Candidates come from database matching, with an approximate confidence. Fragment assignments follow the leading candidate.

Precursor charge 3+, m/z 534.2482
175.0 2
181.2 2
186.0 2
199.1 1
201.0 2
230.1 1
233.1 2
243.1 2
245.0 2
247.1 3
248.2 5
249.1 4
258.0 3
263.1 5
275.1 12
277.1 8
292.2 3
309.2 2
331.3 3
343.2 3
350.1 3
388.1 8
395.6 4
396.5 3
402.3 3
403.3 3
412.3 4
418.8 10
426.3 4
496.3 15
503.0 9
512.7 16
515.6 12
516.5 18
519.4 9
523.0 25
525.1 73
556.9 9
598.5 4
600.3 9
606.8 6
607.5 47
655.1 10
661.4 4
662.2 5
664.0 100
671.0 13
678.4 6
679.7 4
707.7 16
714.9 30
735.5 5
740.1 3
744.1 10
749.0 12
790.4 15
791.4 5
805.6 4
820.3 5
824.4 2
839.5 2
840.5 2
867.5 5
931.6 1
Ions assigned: y1+ +R[Label:13C(6)] at 181.2 | y7++ at 426.3 | y9++ +NF at 556.9 | y10++ +T at 607.5 | y11++ +L at 664.0 | y12++ +C[Carbamidomethyl] at 744.1 | y12+++ at 496.3 | b2+ +NC[Carbamidomethyl] at 275.1 | b3+ +L at 388.1 | b2-NH3+ at 258.0 | a2+ at 247.1
Top candidate: NC[Carbamidomethyl]LTNFHGM[Oxidation]DLTR[Label:13C(6)]
Reliability: 99%
Mods: carbamidomethylation on C2, oxidation on M9 and a heavy SILAC label on R13
Theoretical neutral mass: 1599.7229 Da
Matched intensity: 34%
Bonds covered: 6 of 12
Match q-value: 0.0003
From protein: Small ribosomal subunit protein eS1 (RPS3A, P61247)
Protein's organism: Homo sapiens

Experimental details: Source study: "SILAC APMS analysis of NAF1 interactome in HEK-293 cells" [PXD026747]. Sample organism: Homo sapiens. Sample details: strain: Flp-In T-REx 293; material: cells; time: 3 h induction. Protease: trypsin. The peptides were measured on LTQ Orbitrap Elite. Low-resolution MS/MS; allow 0.5 m/z on fragment masses.